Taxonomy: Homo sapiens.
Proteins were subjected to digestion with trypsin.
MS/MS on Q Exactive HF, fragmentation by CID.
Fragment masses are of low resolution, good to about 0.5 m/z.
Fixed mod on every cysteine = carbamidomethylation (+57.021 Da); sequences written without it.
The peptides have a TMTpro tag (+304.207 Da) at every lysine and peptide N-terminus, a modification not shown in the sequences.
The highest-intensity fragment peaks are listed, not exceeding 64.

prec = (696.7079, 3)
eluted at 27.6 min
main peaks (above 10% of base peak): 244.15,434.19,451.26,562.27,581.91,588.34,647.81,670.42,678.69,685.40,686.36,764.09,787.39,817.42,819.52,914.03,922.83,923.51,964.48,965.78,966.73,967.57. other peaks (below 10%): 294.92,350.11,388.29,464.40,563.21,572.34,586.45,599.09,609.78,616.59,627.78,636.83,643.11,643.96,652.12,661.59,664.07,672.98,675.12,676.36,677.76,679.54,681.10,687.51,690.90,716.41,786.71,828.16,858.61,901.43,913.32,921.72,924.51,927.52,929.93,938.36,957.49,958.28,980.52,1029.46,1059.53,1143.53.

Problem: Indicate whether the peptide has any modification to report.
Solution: Modifications to report: none.

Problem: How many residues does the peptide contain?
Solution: 12 residues long.

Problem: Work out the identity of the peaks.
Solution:
451.26	y_1 +K
588.34	y_2 +H
716.41	y_3 +Q
817.42	y_4 +T
1059.53	y_6 +NQ
764.09	y_10 2+
434.19	b_1 +E
562.27	b_2 +Q
787.39	b_4 +PQ
901.43	b_5 +N
1029.46	b_6 +Q
1143.53	b_7 +N
572.34	b_7 2+
819.52	b_11 2+
927.52	y_5-H2O
677.76	b_9-H2O 2+

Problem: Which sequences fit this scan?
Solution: EQPQNQNQTQHK - secure

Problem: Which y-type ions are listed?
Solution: y1, y2, y3, y4, y6 and y10.

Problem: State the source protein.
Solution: Ubiquitin-associated protein 2-like (UBAP2L, Q14157), residues 15 to 26.